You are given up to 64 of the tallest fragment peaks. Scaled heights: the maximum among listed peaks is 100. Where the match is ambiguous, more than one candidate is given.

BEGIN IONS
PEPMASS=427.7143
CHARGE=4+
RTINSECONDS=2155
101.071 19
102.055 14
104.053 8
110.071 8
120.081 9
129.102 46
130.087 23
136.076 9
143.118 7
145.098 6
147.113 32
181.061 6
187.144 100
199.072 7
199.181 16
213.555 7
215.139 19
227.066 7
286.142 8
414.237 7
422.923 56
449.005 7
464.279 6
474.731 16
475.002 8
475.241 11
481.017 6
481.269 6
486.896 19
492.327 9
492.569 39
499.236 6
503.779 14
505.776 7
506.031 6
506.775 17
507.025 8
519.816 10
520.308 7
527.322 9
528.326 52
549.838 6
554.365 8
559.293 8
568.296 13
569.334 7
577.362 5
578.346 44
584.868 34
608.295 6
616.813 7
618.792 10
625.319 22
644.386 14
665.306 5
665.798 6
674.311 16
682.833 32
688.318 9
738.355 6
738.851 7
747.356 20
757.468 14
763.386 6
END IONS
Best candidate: TLEDNEERMSRLSK, highly likely
Modifications: none
Monoisotopic mass: 1706.8257 Da
Precursor mass error: +1.4 ppm
Order taken from the database: T1-L2, E7-S13
Peak identities:
immonium E	102.055
immonium M	104.053
y1-H2O	129.102
y1-NH3	130.087
y1	147.113
a2	187.144
b2	215.139
y8^2+	503.779
y9-H2O^2+	559.293
y9^2+	568.296
y10-NH3^2+	616.813
y10^2+	625.319
y11^2+	682.833
y12-H2O^2+	738.355
y12-H2O^2+ iso1	738.851
y12^2+	747.356
Probably co-isolated: KGDLLLNRVQK/3 at m/z 428.60, with b4 414.237, b5 527.322, y5 644.386, y6 757.468

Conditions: This sample is of Mus musculus origin. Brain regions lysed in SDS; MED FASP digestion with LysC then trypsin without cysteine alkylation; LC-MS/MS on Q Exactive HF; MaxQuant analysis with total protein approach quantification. Sample conditions: strain: C57BL/10J; extract: SDS lysate, MED FASP LysC and trypsin digest. The peptides come from proteins digested with trypsin. Which instrument and fragmentation? Q Exactive HF and HCD.